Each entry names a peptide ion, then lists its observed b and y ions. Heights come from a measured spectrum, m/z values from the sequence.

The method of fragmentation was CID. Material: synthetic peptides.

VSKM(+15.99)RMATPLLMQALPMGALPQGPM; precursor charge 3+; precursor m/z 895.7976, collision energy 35
304.133   2 y3
461.236   3 b8^2
529.244   24 y5
566.304   2 b10^2
622.846   7 b11^2
642.328   4 y6
688.367   11 b12^2
713.365   2 y7
752.396   8 b13^2
770.387   2 y8
787.914   12 b14^2
820.417   3 b7
844.456   45 b15^2
958.503   3 b17^2
987.014   2 b18^2
998.480   26 y10
1022.532   11 b19^2
1079.074   100 b20^2
1111.564   4 y11
1112.577   2 y21^2
1127.601   2 b21^2
1182.601   4 y12
1191.630   27 b22^2
1220.141   36 b23^2
1310.660   4 y13
1441.700   2 y14
1764.921   1 y17

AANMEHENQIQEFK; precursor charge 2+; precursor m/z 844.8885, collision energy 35
257.124   4 b3
294.181   27 y2
388.165   6 b4
423.224   15 y3
453.738   2 y7^2
513.209   6 b9^2
517.208   8 b5
518.259   3 y8^2
551.282   28 y4
569.751   5 b10^2
586.788   15 y9^2
633.780   11 b11^2
651.310   6 y10^2
654.266   30 b6
664.366   24 y5
698.302   24 b12^2
716.830   27 y11^2
771.836   5 b13^2
773.851   61 y12^2
783.309   42 b7
792.425   14 y6
809.370   16 y13^2
897.352   15 b8
906.468   55 y7
1025.411   38 b9
1035.510   62 y8
1138.495   72 b10
1172.569   100 y9
1266.553   42 b11
1301.612   28 y10
1395.596   53 b12
1432.653   5 y11
1542.664   15 b13

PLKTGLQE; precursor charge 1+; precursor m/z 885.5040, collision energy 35
339.239   17 b3
440.287   13 b4
497.308   5 b5
547.272   20 y5
610.392   66 b6
675.367   63 y6
738.451   100 b7
788.451   8 y7

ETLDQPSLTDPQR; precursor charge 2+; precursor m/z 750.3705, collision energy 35
400.230   24 y3
457.241   2 y8^2
459.209   3 b4
515.257   12 y4
521.270   2 y9^2
587.267   12 b5
616.305   16 y5
635.325   4 y11^2
729.389   5 y6
816.421   5 y7
884.436   3 b8
913.474   100 y8
985.484   3 b9
1041.532   8 y9
1100.511   8 b10
1156.559   6 y10

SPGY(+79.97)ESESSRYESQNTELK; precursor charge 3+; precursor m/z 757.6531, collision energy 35
242.114   3 b3
260.197   6 y2
485.143   7 b4
490.287   1 y4
556.267   3 y9^2
580.716   4 b10^2
604.330   4 y5
614.186   6 b5
634.318   7 y10^2
662.248   3 b11^2
677.833   9 y11^2
701.218   3 b6
721.350   52 y12^2
726.769   10 b12^2
732.389   6 y6
770.285   1 b13^2
785.871   12 y13^2
819.421   12 y7
829.387   35 y14^2
830.260   6 b7
834.315   1 b14^2
891.336   4 b15^2
893.908   52 y15^2
941.860   1 b16^2
948.463   6 y8
1004.324   3 b9
1006.381   9 b17^2
1015.423   25 y16^2
1043.934   100 y17^2
1062.923   3 b18^2
1092.460   3 y18^2
1111.527   4 y9

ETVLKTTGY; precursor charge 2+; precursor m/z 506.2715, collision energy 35
182.081   17 y1
231.098   3 b2
239.103   19 y2
330.166   3 b3
340.150   7 y3
391.226   12 y7^2
415.735   2 b8^2
441.198   21 y4
443.250   2 b4
569.293   100 y5
682.377   34 y6
773.440   2 b7
781.445   12 y7
830.462   9 b8

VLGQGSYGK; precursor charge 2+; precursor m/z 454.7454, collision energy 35
204.134   1 y2
213.160   24 b2
270.181   2 b3
348.669   1 y7^2
367.198   1 y3
398.240   4 b4
405.211   6 y8^2
511.251   11 y5
639.310   3 y6
696.331   100 y7
809.415   7 y8

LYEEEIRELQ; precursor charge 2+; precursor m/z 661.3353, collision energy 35
260.160   7 y2
277.155   19 b2
389.203   4 y3
406.197   9 b3
467.237   2 b7^2
523.262   7 y8^2
531.759   24 b8^2
535.240   9 b4
545.304   52 y4
588.301   33 b9^2
604.793   10 y9^2
664.282   1 b5
777.367   24 b6
787.431   19 y6
916.473   23 y7
933.468   17 b7
1045.516   37 y8
1062.510   25 b8
1175.594   100 b9
1208.579   1 y9

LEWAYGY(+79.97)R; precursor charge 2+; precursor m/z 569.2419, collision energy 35
175.119   1 y1
243.134   28 b2
418.149   4 y2
429.213   22 b3
448.179   51 y6^2
475.170   55 y3
500.250   39 b4
512.700   4 y7^2
638.233   69 y4
663.314   25 b5
709.271   48 y5
720.335   3 b6
895.350   100 y6
963.365   2 b7
1024.392   2 y7